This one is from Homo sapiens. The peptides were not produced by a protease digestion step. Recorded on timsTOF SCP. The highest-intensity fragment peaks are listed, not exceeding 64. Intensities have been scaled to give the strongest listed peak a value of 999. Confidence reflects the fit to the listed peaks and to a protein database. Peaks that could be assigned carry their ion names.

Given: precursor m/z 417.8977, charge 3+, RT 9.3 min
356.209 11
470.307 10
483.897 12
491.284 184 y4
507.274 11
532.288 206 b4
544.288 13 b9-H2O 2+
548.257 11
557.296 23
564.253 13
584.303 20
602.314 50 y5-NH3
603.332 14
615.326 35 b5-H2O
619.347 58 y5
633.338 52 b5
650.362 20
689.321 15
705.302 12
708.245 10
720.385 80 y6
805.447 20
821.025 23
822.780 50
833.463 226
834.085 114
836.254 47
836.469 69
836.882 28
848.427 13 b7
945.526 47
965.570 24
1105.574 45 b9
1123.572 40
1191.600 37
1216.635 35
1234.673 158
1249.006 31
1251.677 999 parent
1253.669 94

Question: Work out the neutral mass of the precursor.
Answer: 1250.671 Da. Working: subtract the proton mass 1.00728 from the m/z, then multiply by 3.

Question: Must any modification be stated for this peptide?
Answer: The answer is no.

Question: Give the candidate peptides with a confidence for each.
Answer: RLFDTQSKEK [confident, 99%]

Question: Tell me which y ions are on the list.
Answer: y4, y5 and y6.

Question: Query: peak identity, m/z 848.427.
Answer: The ion b7 accounts for m/z 848.427: the first 7 residues (RLFDTQS), charge 1+.

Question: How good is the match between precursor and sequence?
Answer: Calculated m/z: 417.8946; error: +7.5 ppm.